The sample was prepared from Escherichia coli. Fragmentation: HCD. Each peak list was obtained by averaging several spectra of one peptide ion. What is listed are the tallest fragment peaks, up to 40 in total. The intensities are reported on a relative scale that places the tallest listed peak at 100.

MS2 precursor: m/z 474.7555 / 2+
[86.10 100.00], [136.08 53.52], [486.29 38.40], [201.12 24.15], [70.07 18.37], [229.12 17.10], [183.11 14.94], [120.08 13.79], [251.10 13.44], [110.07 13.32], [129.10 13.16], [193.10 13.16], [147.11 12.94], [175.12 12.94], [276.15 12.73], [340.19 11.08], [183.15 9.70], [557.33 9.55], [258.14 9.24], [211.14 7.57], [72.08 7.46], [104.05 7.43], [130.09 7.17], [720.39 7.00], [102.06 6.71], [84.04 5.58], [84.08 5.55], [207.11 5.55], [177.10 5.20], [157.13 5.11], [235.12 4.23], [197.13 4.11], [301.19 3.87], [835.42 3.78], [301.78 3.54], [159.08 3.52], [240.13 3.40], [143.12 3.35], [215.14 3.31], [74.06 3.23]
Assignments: {"y1": 147.11, "y2": 276.15, "y4": 486.29, "y5": 557.33, "y6": 720.39, "y7": 835.42, "b2": 229.12, "y1-H2O": 129.10, "y1-NH3": 130.09, "y2-H2O": 258.14, "a2": 201.12, "int. PI-CO": 183.15, "int. PI": 211.14, "int. PIE": 340.19, "immonium P": 70.07, "immonium E-H2O": 84.04, "immonium K-NH3": 84.08, "immonium L/I": 86.10, "immonium E": 102.06, "immonium Y": 136.08}
Putative IDs:
1) LDYAPIEK: 0.99
PTMs: none
Calculated mass: 947.4964 Da
Cleavages seen: 6 of 7
Protein match: Oxygen-independent coproporphyrinogen III oxidase (hemN, P32131)
Protein positions: 383-390
Species: Escherichia coli
Order not shown by the fragments: P5-I6